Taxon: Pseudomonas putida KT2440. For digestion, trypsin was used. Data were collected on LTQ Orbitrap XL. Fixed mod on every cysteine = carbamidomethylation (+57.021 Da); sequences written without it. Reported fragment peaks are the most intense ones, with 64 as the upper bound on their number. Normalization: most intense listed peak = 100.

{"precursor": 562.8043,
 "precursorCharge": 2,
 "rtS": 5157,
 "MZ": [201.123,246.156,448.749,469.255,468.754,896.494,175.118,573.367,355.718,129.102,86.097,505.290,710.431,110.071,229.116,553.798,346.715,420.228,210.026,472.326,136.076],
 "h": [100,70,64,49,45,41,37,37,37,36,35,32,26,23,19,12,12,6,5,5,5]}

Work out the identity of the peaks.
175.118,y(1) +R
246.156,y(2) +A
472.326,y(4) +IL
573.367,y(5) +T
710.431,y(6) +H
355.718,y(6)^2
896.494,y(8) +GE
448.749,y(8)^2
505.290,y(9)^2 +I
229.116,b(2) +DI
346.715,y(6)-H2O^2
201.123,a(2)
553.798,prec-H2O^2
86.097,imm. L/I
110.071,imm. H

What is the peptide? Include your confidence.
DIGEHTILAR (99%)